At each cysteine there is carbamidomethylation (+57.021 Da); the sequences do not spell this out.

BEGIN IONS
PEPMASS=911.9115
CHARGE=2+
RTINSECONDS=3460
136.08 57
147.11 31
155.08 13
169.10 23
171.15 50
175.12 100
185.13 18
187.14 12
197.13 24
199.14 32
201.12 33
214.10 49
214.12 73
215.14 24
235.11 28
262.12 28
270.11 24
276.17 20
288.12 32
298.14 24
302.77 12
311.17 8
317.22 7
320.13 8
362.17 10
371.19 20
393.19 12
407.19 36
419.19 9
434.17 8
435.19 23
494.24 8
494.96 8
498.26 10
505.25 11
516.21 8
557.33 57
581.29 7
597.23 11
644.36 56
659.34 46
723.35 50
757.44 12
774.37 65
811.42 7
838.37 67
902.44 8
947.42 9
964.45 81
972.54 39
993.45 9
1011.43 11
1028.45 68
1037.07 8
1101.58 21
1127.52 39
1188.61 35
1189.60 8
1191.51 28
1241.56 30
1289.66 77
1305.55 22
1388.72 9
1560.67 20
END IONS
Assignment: VVGDFNYW(kyn)DGTATAM(ox)R
Posterior probability: 90%
Modifications: oxidation to kynurenine on W8 and oxidation on M15; Molecular formula: C79H115N21O27S; Calculated mass: 1821.7992 Da; Error: +5.1 ppm; Intensity explained: 46%; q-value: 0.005; Observed mass: 1821.808 Da
Assignments:
m/z 136.08: imm. Y
m/z 171.15: a2
m/z 175.12: y1
m/z 199.14: b2
m/z 320.13: int(GDF)
m/z 371.19: b4
m/z 393.19: y3
m/z 419.19: int(VGDF)
m/z 434.17: int(GDFN)
m/z 494.24: y4
m/z 659.34: y7-CH4SO
m/z 723.35: y7
m/z 774.37: y8-CH4SO
m/z 838.37: y8
m/z 964.45: y9-CH4SO
m/z 1011.43: y9-NH3
m/z 1028.45: y9
m/z 1127.52: y10-CH4SO
m/z 1191.51: y10
m/z 1241.56: y11-CH4SO
m/z 1305.55: y11
m/z 1560.67: y14-CH4SO

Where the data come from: The sample: organism: Homo sapiens (ancient); material: dental calculus; extract: demineralized, SP3 protein extraction. Digested with trypsin. MS/MS acquired on Q Exactive.